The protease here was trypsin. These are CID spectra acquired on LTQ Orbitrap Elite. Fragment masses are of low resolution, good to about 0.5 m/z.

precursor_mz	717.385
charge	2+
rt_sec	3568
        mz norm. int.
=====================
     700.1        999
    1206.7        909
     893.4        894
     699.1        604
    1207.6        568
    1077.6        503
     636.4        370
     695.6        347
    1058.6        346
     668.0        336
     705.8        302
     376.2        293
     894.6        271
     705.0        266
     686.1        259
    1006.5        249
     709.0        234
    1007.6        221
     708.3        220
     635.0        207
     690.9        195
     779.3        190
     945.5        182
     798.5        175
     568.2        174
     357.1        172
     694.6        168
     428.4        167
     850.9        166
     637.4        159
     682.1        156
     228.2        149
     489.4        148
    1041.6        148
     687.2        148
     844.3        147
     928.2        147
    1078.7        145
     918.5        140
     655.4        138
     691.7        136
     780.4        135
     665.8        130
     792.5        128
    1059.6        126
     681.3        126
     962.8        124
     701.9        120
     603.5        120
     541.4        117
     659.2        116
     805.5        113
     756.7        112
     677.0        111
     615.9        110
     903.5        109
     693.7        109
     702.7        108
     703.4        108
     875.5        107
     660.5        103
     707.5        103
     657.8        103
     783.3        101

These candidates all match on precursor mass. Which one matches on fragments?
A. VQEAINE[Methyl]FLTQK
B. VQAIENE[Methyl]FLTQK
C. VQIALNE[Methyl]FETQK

Best fit: A

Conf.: 90%
Annotated peaks:
m/z 376.2: y_3
m/z 489.4: y_4
m/z 636.4: y_5
m/z 779.3: y_6
m/z 893.4: y_7
m/z 1006.5: y_8
m/z 1077.6: y_9
m/z 1206.7: y_10
m/z 668.0: y_11(2+)
m/z 228.2: b_2
m/z 357.1: b_3
m/z 428.4: b_4
m/z 541.4: b_5
m/z 655.4: b_6
m/z 798.5: b_7
m/z 945.5: b_8
m/z 1058.6: b_9
m/z 875.5: y_7-H2O
m/z 1041.6: b_9-NH3
m/z 708.3: parent-H2O(2+)
m/z 637.4: y_5 iso1
m/z 894.6: y_7 iso1
m/z 1059.6: b_9 iso1
m/z 1078.7: y_9 iso1
m/z 1207.6: y_10 iso1